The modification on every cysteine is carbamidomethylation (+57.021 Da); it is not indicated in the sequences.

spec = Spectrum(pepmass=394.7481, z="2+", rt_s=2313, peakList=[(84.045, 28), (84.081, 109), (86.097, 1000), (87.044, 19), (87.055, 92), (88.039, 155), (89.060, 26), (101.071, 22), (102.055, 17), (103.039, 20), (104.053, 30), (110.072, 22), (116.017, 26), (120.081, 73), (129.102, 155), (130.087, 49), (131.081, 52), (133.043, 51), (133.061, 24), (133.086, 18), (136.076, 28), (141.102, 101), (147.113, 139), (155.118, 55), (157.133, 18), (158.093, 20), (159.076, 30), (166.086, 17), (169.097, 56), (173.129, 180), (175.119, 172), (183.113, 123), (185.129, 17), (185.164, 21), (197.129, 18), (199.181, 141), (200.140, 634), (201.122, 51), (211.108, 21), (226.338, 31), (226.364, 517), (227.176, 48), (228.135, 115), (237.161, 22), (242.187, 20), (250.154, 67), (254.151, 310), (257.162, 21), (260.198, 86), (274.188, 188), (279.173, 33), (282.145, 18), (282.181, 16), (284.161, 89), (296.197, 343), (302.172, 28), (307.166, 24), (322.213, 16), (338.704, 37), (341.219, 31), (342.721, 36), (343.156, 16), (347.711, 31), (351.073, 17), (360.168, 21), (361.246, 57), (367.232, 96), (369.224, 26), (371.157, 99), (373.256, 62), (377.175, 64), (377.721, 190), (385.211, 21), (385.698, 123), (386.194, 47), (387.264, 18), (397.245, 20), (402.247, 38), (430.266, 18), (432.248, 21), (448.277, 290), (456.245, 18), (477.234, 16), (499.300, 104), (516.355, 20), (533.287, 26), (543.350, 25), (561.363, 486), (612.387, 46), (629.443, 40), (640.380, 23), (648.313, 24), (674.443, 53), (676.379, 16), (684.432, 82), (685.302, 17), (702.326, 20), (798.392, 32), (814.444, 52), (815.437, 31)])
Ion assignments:
84.081,K-NH3 immonium
86.097,L/I immonium
87.055,a1
129.102,y1-H2O
130.087,y1-NH3
147.113,y1
200.140,a2
211.108,b2-NH3
228.135,b2
242.187,y2-H2O
260.198,y2
284.161,int(LST-H2O)
302.172,int(LST)
341.219,b3
361.246,y3
430.266,y4-H2O
448.277,y4
543.350,y5-H2O
561.363,y5
674.443,y6
Putative peptide: NLLSTLK (0.70) or NLISTLK (0.25)
Precursor neutral mass: 787.482 Da
Another precursor seems to contribute: SIPASDLPQVR (3+), giving y1 175.119, b2 201.122, y2 274.188, y3 402.247, b5 456.245, y4 499.300, y5 612.387, y7 814.444

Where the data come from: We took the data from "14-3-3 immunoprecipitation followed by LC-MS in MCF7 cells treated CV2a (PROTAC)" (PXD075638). This sample is of Homo sapiens origin. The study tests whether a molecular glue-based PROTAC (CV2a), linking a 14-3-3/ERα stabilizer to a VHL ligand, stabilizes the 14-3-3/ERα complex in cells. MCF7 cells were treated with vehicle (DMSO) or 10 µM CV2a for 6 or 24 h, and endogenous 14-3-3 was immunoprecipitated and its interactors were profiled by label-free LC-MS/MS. Recorded for this sample: strain: MCF7; material: cells; extract: pan-14-3-3 immunoprecipitation. Digestion of the proteins employed trypsin. Instrument: Orbitrap Exploris 480 (fragmentation by HCD).